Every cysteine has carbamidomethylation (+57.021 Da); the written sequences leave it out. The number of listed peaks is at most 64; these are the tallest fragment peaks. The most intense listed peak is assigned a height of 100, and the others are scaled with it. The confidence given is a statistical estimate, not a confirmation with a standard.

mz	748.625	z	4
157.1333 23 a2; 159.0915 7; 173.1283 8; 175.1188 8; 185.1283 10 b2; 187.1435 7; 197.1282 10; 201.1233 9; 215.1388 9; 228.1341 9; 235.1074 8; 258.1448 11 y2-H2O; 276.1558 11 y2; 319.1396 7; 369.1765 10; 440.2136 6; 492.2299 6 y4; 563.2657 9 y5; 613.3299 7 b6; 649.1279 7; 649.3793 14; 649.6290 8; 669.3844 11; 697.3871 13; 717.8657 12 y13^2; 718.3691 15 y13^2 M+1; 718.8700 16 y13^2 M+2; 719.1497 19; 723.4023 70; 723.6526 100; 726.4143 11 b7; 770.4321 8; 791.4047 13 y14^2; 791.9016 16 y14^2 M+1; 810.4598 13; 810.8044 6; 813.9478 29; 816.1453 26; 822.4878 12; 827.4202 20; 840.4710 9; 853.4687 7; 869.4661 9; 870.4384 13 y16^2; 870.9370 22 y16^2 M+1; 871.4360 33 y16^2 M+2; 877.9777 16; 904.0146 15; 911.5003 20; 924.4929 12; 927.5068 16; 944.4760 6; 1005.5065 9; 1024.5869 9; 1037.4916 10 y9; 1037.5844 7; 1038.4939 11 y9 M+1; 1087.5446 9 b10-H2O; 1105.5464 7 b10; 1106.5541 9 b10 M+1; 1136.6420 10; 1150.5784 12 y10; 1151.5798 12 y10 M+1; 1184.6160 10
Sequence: AIDNKAIYDTFSAFGNILSCKVATDEK - 90%
Intensity explained: 33% | Source protein: Polyadenylate-binding protein (pAbp, P21187) | Protein's organism: Drosophila melanogaster

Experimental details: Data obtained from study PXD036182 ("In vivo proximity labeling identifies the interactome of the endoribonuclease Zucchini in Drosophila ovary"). The sample analysed here came from Drosophila melanogaster. Sample details: material: ovary; genotype: transgenic Zucchini-TurboID; treatment: bait: Zucchini-TurboID; extract: streptavidin-enriched biotinylated peptides. The peptides come from proteins digested with trypsin. The spectra come from Orbitrap Eclipse, and fragmentation was by HCD.